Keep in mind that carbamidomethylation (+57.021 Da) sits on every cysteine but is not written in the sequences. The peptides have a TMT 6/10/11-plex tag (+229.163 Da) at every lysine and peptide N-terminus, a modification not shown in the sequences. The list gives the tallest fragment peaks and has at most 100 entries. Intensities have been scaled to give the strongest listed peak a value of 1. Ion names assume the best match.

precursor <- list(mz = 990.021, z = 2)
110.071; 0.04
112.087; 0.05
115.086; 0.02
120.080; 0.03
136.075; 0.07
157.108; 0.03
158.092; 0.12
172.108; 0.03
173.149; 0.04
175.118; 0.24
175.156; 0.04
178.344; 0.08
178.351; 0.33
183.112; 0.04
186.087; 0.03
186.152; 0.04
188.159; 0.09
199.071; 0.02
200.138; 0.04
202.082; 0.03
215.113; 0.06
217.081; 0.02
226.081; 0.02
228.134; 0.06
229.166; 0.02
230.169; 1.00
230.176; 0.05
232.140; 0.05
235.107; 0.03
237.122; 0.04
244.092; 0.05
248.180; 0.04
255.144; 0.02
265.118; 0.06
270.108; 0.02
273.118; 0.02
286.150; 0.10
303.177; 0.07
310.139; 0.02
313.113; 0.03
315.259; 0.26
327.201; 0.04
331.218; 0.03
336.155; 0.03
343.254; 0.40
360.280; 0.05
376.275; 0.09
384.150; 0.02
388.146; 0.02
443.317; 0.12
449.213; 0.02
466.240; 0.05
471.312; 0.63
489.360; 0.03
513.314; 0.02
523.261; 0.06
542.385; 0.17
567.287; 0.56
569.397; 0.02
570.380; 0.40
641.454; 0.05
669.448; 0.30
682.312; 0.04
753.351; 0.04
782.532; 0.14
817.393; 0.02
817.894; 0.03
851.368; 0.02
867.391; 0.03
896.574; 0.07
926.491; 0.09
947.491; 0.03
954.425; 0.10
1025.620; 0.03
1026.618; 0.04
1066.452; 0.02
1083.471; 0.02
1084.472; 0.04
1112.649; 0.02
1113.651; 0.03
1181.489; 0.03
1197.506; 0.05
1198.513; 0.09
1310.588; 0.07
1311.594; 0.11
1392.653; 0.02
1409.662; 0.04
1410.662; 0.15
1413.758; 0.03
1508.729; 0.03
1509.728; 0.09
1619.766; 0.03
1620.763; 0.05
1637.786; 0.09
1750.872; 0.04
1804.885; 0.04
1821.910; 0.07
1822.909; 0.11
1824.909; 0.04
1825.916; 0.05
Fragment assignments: y1 +R = 175.118 | y2 +G = 232.140 | y3 +A = 303.177 | y4 +Y = 466.240 | y5 +T = 567.287 | y6 +D = 682.312 | y7 +A = 753.351 | y8 +N = 867.391 | y9 +S = 954.425 | y10 +E = 1083.471 | y11 +N = 1197.506 | y12 +L = 1310.588 | y13 +V = 1409.662 | y14 +V = 1508.729 | b1 +L = 343.254 | b2 +Q = 471.312 | b3 +V = 570.380 | b4 +V = 669.448 | b5 +L = 782.532 | b6 +N = 896.574 | b7 +E = 1025.620 | b8 +S = 1112.649 | y1-H2O = 157.108 | y1-NH3 = 158.092 | y2-NH3 = 215.113 | y3-NH3 = 286.150 | y4-NH3 = 449.213 | y15-NH3 = 1619.766 | a1 = 315.259 | a2 = 443.317 | a3 = 542.385 | a4 = 641.454 | internal NA = 186.087 | internal ES-H2O = 199.071 | internal QV-CO = 200.138 | internal SN = 202.082 | internal ES = 217.081 | internal NE-H2O = 226.081 | internal QV = 228.134 | internal YA = 235.107 | internal TY-CO = 237.122 | internal NE = 244.092 | internal TY = 265.118 | internal SNA = 273.118 | internal QVV = 327.201 | internal TYA = 336.155 | internal SNAD = 388.146 | Imm-R-NH3 = 112.087 | Imm-Y = 136.075 | tag ion = 230.169 | b7+i = 1026.618 | y15-NH3+i = 1620.763
Putative peptide: LQVVLNESNADTYAGR
How sure: 0.99
Could also be: none
PTMs: only the fixed ones
Molecular formula: C82[13C]4H140N23[15N]O29
Calculated mass: 1978.0323 Da
Share of listed intensity explained: 70%
Order not shown by the fragments: none

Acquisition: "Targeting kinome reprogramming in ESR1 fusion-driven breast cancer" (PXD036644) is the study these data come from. Species listed for the study: Homo sapiens and Mus musculus. Digested with trypsin. MS/MS on LTQ Orbitrap, fragmentation by HCD.